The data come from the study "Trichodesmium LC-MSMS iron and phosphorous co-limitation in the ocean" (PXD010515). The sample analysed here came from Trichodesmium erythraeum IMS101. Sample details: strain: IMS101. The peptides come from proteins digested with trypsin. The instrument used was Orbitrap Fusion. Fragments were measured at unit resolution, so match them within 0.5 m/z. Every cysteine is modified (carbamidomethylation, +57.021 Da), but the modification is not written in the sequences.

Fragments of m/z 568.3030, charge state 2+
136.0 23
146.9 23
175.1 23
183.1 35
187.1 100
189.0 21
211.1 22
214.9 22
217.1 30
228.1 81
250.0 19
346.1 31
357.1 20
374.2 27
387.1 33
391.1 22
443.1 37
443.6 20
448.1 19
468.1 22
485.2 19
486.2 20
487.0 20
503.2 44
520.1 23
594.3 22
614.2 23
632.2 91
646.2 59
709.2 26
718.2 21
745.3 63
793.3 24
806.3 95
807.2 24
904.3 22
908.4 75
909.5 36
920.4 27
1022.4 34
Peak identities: 146.9: y1; 374.2: y3; 503.2: y4; 632.2: y5; 745.3: y6; 908.4: y7; 1022.4: y8; 391.1: b3; 357.1: y3-NH3; 485.2: y4-H2O; 614.2: y5-H2O; 211.1: b2-NH3; 228.1: b2 or y2-H2O; 486.2: b4-H2O or y4-NH3; 136.0: immonium Y; 909.5: y7 isotope
ID: INYLEEQVK - 0.99
Chemical formula: C51H82N12O17
Monoisotopic mass: 1134.5921 Da
Backbone bonds with an ion: 7 of 8
From protein: Serine acetyltransferase (Tery_3017, Q110A2)
Species: Trichodesmium erythraeum
Residues the ladder does not order: Q7-V8